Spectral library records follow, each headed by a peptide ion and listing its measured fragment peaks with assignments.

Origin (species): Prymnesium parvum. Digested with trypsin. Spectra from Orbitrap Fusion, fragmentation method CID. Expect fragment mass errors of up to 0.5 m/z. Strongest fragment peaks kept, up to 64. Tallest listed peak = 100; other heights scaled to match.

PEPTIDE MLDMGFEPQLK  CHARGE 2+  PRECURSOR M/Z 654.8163
200.16  4
217.01  5
228.08  11 [b2-NH3]
235.19  6
245.25  12 [b2]
260.33  4 [y2]
263.07  9
297.10  6
319.10  12
342.15  33 [b3-H2O]
359.16  47
360.13  19 [b3]
397.21  28
415.21  4
416.18  5
417.16  5
428.15  24
446.12  13
462.29  12
463.30  5
472.21  14
473.18  40 [b4-H2O]
485.36  39 [y4]
490.23  88
491.24  6 [b4]
530.12  5 [b5-H2O]
533.44  5
546.54  6
548.12  12 [b5]
568.22  6
608.10  21
608.50  4
614.34  16 [y5]
615.56  4
616.45  4
622.78  8
636.38  5
637.38  100
638.36  8
643.47  7
645.85  24 [prec-H2O++]
646.30  18
646.89  5
680.45  5
695.38  8 [b6]
696.27  4 [b6 13C]
759.40  25
760.09  10
761.40  17 [y6]
781.43  4
795.57  6
810.30  12
818.47  32 [y7]
819.38  12 [y7 13C]
824.37  17 [b7]
825.23  4 [b7 13C]
893.51  4
896.26  5
949.49  13 [y8]
1049.31  6 [b9]
1064.53  31 [y9]
1065.53  11 [y9 13C]
1163.67  7
1177.65  5 [y10]
P(correct): 0.99